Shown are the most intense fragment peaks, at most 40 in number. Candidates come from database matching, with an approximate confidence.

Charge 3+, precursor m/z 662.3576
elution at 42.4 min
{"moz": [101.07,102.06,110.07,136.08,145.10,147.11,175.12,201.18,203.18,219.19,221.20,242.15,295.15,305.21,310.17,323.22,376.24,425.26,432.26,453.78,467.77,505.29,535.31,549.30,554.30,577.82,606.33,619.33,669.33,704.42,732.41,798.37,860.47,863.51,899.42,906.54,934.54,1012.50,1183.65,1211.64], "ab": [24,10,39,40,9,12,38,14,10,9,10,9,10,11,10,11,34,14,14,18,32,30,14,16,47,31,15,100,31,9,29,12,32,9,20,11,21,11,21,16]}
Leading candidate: [iTRAQ8plex]-AENLQLLTEN[Deamidated]ELHR (prob. 99%)
Modifications: an iTRAQ 8-plex tag on the N-terminus and deamidation on N10 | Formula: C78[13C]7H141N24[15N]O29 | Matched intensity: 59% | Protein match: HEXIM P-TEFb complex subunit 1 (HEXIM1, A0A452DPS3) | Order not fixed by the main ion series: L12-H13
Peak labels:
mz,ion
619.33,b3
554.30,y4
110.07,imm. H
175.12,y1
376.24,b1
860.47,b5
669.33,y5
505.29,b2
732.41,b4
101.07,imm. Q
899.42,y7
425.26,y3
798.37,y6
1012.50,y8
305.21,tag ion
102.06,imm. E
295.15,y2-NH3
704.42,a4

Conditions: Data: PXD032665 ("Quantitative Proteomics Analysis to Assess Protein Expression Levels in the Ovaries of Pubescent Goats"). The sample is from Capra hircus. Sample details: strain: Anhui white goat; material: ovary; itraq mix: prepubertal and pubertal ovaries. The enzyme used for digestion was trypsin. Instrument: Q Exactive HF.